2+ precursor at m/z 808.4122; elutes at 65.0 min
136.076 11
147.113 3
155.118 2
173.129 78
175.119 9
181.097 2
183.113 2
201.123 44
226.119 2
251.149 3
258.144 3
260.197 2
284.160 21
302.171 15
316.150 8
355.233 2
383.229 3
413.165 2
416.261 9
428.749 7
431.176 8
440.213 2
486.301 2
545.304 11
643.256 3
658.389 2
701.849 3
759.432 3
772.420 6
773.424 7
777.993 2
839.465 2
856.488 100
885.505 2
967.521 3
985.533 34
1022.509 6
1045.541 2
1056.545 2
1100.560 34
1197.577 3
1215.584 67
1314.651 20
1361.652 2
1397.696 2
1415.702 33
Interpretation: TVTVDDEPTIEQLR (confidence 0.99)
Modifications: none; Formula: C68H114N18O27; Theoretical neutral mass: 1614.8101 Da; Cleavages seen: 11 of 13; Source protein: leucine--tRNA ligase (KK1_004565, A0A151STX5); Taxon: Cajanus cajan; Measured neutral mass: 1614.810 Da; Stretches of unproven order: T1-V2, Q12-L13
Fragment assignments: [(175.119, "y1"), (416.261, "y3"), (545.304, "y4"), (658.389, "y5"), (759.432, "y6"), (856.488, "y7"), (428.749, "y7(2+)"), (985.533, "y8"), (1100.560, "y9"), (1215.584, "y10"), (1314.651, "y11"), (1415.702, "y12"), (201.123, "b2"), (302.171, "b3"), (839.465, "y7-17"), (967.521, "y8-18"), (1197.577, "y10-18"), (1397.696, "y12-18"), (183.113, "b2-18"), (284.160, "b3-18"), (383.229, "b4-18"), (173.129, "a2"), (316.150, "TVD internal"), (431.176, "TVDD internal")]

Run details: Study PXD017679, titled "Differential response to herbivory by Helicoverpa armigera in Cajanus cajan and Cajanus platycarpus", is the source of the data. The material is from Cajanus cajan. Digest: trypsin. Mass spectrometer used: Q Exactive HF.